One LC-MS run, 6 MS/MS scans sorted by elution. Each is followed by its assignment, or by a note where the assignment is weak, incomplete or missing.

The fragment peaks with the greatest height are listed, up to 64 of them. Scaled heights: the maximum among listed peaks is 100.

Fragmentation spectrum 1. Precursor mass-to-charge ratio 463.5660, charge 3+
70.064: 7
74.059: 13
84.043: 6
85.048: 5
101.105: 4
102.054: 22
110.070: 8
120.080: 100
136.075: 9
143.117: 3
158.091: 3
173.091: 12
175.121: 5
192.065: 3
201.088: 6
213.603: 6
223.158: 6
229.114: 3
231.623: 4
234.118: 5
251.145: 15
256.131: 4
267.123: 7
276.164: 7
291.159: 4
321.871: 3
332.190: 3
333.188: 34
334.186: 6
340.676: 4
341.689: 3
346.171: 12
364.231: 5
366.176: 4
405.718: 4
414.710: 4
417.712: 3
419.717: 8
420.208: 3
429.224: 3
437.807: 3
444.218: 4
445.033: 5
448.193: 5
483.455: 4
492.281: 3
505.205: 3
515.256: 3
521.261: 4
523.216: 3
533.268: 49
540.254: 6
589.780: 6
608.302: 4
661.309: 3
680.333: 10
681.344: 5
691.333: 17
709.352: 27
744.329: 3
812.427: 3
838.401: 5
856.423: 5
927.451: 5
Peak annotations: y_1 +R (175.121); y_2 +T (276.164); y_3 +G (333.188); y_4++ +E (231.623); y_5 +A (533.268); y_6 +F (680.333); y_6++ (340.676); b_3 +LHL (364.231); b_5 +DE (608.302); b_6 +T (709.352); b_7 +F (856.423); b_8 +A (927.451); y_1-NH3 (158.091); y_4-H2O (444.218); y_5-H2O (515.256); b_6-H2O (691.333); b_6-H2O++ (346.171); b_7-H2O (838.401); b_7-H2O++ (419.717); a_2 (223.158); internal-AE-CO (173.091); internal-AE (201.088); internal-HLD (366.176); imm T (74.059); imm E (102.054); imm H (110.070); imm F (120.080)
Peptide matches:
#1 LHLDETFAEGTR: 0.99
Formula: C60H93N17O21
Share of listed intensity explained: 69%

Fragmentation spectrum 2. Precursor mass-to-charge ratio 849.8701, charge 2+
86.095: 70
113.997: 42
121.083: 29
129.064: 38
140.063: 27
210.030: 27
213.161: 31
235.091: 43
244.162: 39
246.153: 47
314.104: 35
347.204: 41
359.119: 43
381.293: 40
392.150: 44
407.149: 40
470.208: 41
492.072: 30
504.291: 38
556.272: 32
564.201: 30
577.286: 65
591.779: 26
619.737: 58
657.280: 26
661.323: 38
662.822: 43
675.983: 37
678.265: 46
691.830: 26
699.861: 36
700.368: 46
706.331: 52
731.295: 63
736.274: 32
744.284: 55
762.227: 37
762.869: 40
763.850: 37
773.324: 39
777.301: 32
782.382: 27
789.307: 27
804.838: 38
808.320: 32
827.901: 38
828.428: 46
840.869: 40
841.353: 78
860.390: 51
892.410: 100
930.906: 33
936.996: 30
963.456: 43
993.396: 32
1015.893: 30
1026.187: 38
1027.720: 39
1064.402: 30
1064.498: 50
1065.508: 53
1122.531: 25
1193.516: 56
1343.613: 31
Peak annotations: y_2 +AR (246.153); y_3 +T (347.204); y_5 +ET (577.286); y_6 +E (706.331); y_7 +W (892.410); y_8 +A (963.456); y_9 +T (1064.498); y_10 +E (1193.516); b_2 +AG (129.064); b_4 +DD (359.119); b_7 +FET (736.274); b_9 +AW (993.396); b_8-H2O (789.307); precursor-H2O++ (840.869); precursor-NH3++ (841.353); y_9 iso1 (1065.508)
Peptide matches:
#1 AGDDFETAWEETTAR: 0.99
Formula: C72H103N19O29
Share of listed intensity explained: 31%

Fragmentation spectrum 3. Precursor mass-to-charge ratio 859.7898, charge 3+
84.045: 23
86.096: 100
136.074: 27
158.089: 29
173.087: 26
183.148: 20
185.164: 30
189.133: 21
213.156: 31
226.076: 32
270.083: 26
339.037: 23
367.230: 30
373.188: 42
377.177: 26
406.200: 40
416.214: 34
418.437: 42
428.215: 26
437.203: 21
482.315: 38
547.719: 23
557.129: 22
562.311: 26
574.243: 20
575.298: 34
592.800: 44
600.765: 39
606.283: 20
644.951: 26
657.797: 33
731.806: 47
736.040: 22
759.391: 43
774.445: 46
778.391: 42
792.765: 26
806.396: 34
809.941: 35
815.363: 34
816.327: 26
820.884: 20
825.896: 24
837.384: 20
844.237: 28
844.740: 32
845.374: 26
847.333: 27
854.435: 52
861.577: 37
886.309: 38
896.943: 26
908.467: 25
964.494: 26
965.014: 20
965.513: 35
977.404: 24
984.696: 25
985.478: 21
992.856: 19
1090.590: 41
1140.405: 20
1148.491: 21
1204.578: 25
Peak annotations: y_4 (482.315); y_17++ (908.467); y_18++ +I (965.014); imm E-H2O (84.045); imm L/I (86.096); imm Y (136.074); y_18++ iso1 (965.513)
Peptide matches:
#1 SDVPIHIAEPDASYVTGQSKPPIR: 0.60

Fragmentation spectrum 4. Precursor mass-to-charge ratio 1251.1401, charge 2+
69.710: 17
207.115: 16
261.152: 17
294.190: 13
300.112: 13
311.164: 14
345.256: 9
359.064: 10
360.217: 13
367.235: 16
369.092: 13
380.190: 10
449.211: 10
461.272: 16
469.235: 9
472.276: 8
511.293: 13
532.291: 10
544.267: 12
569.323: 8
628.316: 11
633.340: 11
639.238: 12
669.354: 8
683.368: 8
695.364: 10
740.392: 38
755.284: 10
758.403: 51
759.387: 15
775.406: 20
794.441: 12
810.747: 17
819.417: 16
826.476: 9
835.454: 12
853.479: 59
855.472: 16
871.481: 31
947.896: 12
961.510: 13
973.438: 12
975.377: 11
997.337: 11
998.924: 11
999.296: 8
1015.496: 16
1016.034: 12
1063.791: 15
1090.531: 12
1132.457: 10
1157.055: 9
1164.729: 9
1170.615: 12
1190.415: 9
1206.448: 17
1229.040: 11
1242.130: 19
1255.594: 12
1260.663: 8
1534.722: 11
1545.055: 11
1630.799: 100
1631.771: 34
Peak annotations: y_2 +NK (261.152); y_3 +V (360.217); y_4 +T (461.272); y_8 (819.417); y_10 +AA (961.510); y_11 +E (1090.531); y_13 +AV (1260.663); y_17 (1630.799); y_22++ (1015.496); b_5 (472.276); b_9 (758.403); b_10 +L (871.481); b_13 +PSD (1170.615); b_4-H2O (367.235); b_6-H2O (511.293); b_8-H2O (669.354); b_9-H2O (740.392); b_10-H2O (853.479); precursor-H2O++ (1242.130)
Peptide matches:
#1 GLTLSGSAALPSDAAVEAAEGTATVNK: 0.90
Formula: C105H177N29O41
Share of listed intensity explained: 46%

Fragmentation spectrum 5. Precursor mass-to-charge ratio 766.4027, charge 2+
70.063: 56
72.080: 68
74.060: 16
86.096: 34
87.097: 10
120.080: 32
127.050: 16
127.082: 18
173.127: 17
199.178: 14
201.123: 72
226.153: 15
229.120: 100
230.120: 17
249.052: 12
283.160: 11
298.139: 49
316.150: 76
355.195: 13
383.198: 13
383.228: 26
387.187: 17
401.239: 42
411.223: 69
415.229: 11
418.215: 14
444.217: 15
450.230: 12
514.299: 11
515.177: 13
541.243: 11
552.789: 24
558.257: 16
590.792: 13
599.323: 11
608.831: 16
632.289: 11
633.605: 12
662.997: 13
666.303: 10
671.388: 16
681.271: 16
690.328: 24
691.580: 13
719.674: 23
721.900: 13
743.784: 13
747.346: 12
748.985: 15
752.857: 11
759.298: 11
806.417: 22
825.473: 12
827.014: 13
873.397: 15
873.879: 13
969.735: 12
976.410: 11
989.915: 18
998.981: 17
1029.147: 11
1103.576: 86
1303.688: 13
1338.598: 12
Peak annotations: y_6 (806.417); y_9 +PTV (1103.576); y_10++ +I (608.831); y_11 +S (1303.688); b_2 +VE (229.120); b_3 +S (316.150); b_3-H2O (298.139); b_4-H2O (411.223); a_2 (201.123); imm P (70.063); imm V (72.080); imm T (74.060); imm L/I (86.096); imm F (120.080)
Peptide matches:
#1 VESIPTVTTFYFK: 0.90
Formula: C74H110N14O21
Share of listed intensity explained: 49%

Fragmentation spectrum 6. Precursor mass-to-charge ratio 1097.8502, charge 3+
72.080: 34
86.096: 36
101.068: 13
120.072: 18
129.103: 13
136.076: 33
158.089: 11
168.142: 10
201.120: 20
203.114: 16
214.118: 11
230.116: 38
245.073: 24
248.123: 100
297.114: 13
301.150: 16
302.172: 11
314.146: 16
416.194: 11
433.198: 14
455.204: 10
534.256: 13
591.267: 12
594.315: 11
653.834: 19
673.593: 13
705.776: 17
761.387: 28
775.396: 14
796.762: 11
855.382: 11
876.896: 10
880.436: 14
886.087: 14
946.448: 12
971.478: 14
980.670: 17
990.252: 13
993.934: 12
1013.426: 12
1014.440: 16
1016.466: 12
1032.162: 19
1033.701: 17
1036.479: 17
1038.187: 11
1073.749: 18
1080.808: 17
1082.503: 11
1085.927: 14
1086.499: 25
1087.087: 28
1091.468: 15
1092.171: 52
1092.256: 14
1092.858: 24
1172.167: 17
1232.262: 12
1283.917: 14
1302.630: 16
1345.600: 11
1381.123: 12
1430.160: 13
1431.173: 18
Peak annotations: y_2 +QT (248.123); y_4 +NA (433.198); y_12++ (653.834); b_2 +DE (245.073); b_26++ (1430.160); y_2-H2O (230.116); y_3-H2O (301.150); b_10-H2O (1091.468); precursor-NH3+++ (1092.171); internal-NAQ (314.146); internal-KFEE (534.256); imm V (72.080); imm L/I (86.096); imm Y (136.076)
Peptide matches:
#1 DELVAEAEDHIDDAVEYAIGKFEEAVNAQT: 0.60

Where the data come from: organism=Haloferax mediterranei ATCC 33500. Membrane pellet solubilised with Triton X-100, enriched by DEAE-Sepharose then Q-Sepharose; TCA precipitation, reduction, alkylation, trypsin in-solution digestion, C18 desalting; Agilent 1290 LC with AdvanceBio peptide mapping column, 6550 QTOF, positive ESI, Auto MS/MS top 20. Conditions of this sample: strain: R-4 (ATCC 33500); material: membrane fraction (detergent micelles); genotype: wild type; treatment: anaerobic with 50 mM nitrate (denitrifying); time: 6 days anaerobic incubation; medium: 20% salt water with 0.5% yeast extract; extract: Triton X-100 solubilised membrane proteins; method: reversed-phase peptide LC, positive ESI QTOF, Auto MS/MS. Proteins were proteolysed with trypsin. Fragmentation = CID.